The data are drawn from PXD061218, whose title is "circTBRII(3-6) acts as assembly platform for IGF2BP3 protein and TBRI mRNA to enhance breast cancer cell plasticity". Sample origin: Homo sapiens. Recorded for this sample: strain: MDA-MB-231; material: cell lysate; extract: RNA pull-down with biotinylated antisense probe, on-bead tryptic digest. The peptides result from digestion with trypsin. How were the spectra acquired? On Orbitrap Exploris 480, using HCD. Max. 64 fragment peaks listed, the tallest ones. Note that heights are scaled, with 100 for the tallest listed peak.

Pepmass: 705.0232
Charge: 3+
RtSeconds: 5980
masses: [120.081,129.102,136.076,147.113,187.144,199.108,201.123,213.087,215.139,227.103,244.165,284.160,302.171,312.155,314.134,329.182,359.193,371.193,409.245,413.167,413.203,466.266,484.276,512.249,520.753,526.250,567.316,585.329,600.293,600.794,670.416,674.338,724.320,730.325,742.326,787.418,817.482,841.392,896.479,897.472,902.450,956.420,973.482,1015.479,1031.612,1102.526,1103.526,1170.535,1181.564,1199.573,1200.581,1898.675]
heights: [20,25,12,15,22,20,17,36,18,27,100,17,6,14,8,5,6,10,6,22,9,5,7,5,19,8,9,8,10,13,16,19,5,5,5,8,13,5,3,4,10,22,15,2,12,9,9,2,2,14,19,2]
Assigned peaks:
147.11 y1 +K
244.17 y2 +P
359.19 y3 +D
674.34 y6 +SEV
787.42 y7 +L
902.45 y8 +D
973.48 y9 +A
1102.53 y10 +E
1199.57 y11 +P
600.29 y11++
302.17 b3 +TSL
129.10 y1-H2O
1181.56 y11-H2O
284.16 b3-H2O
371.19 b4-H2O
484.28 b5-H2O
585.33 b6-H2O
896.48 b9-H2O
312.16 internal PDV
314.13 internal TPD
413.17 internal PEAD
413.20 internal TPDV
526.25 internal PEADL
600.79 y11++ iso1
1103.53 y10 iso1
1200.58 y11 iso1
Proposed sequence: TSLSLTPDVPEADLSEVDPK (high)
Elemental formula: C91H149N21O36 | Error: +0.2 ppm | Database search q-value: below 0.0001 | Protein match: SWI/SNF-related matrix-associated actin-dependent regulator of chromatin subfamily A-like protein 1 (SMARCAL1, Q9NZC9) | Protein positions: 412-431 | Neutral mass: 2112.048 Da